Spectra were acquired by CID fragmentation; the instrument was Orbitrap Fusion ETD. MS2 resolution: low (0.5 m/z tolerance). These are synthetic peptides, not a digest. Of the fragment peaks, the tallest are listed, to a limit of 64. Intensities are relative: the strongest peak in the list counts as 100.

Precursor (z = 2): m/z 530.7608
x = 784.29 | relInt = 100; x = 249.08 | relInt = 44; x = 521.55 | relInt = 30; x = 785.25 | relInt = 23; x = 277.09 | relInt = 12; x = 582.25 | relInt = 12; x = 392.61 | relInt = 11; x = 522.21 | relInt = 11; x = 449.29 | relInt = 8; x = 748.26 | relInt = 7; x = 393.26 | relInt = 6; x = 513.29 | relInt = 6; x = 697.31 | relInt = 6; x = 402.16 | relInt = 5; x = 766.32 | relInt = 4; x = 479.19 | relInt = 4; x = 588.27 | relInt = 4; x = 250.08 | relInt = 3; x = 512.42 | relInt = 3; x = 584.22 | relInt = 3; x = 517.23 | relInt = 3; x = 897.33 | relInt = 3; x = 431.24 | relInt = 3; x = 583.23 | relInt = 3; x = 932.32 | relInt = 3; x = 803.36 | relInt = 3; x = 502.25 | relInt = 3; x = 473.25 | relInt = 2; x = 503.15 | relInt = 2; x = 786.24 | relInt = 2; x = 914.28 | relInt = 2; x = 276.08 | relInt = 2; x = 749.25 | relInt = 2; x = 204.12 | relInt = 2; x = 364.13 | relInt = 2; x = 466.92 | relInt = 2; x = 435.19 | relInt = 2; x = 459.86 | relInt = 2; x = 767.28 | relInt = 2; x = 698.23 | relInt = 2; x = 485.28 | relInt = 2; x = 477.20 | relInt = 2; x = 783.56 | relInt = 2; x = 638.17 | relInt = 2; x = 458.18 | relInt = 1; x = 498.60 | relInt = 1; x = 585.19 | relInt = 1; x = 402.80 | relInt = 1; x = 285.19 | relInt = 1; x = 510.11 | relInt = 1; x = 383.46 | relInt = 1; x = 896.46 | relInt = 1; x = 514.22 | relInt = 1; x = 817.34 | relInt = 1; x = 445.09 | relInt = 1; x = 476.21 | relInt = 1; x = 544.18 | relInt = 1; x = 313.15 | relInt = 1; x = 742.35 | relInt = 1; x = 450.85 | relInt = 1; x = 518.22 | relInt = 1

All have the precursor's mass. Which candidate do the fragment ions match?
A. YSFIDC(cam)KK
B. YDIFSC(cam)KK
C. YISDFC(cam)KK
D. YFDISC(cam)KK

It is C, YISDFC(cam)KK.

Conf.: 0.99
Matched peaks: 582.25: y_4, 697.31: y_5, 784.29: y_6, 392.61: y_6 2+, 277.09: b_2, 364.13: b_3, 479.19: b_4, 786.24: b_6, 914.28: b_7, 766.32: y_6-H2O, 249.08: a_2, 521.55: p-H2O 2+, 583.23: y_4 isotope, 698.23: y_5 isotope, 785.25: y_6 isotope